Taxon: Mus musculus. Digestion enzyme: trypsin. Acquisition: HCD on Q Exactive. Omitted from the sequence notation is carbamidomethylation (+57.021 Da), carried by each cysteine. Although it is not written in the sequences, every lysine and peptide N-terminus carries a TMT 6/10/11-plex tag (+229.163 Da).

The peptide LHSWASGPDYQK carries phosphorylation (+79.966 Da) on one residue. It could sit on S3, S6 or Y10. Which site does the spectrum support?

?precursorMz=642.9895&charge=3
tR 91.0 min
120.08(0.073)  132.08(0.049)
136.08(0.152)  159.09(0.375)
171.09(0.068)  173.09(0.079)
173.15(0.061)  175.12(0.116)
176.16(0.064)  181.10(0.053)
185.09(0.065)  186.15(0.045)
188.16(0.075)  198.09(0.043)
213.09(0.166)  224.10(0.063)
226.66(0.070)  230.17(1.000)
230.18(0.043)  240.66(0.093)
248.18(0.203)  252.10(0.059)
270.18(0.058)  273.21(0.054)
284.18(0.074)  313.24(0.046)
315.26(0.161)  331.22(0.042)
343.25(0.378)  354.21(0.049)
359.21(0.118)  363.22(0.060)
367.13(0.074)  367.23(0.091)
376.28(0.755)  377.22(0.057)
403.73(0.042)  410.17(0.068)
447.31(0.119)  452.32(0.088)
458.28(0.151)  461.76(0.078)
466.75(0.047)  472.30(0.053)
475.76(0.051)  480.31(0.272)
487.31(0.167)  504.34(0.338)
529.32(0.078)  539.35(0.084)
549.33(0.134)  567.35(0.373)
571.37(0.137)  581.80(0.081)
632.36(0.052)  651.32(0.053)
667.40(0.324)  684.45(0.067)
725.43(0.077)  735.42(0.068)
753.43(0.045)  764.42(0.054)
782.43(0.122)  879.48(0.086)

Take b3²⁺ at 284.18, b4²⁺ at 377.22 and b3 at 567.35: this evidence fits S6 and not S3. y3 at 667.40, y4 at 782.43 and y5 at 879.48 can be matched with the modification on S6, but not with it on Y10. site: S6 | peptide: LHSWAS(ph)GPDYQK.

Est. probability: 99%
Identified fragments: 230.17: whole tag | 376.28: y1 | 343.25: b1 | 159.09: immonium W | 567.35: b3 | 504.34: y2 | 667.40: y3 | 480.31: b2 | 487.31: y2-NH3 | 213.09: internal PD | 315.26: a1 | 136.08: immonium Y | 549.33: b3-H2O | 782.43: y4 | 240.66: b2²⁺ | 452.32: a2 | 879.48: y5 | 539.35: a3 | 581.80: b9-H3PO4²⁺ | 725.43: a4 | 284.18: b3²⁺ | 735.42: b4-H2O | 185.09: internal PD-CO | 377.22: b4²⁺ | 764.42: y4-H2O | 475.76: b7-H3PO4²⁺ | 753.43: b4 | 403.73: b5-H2O²⁺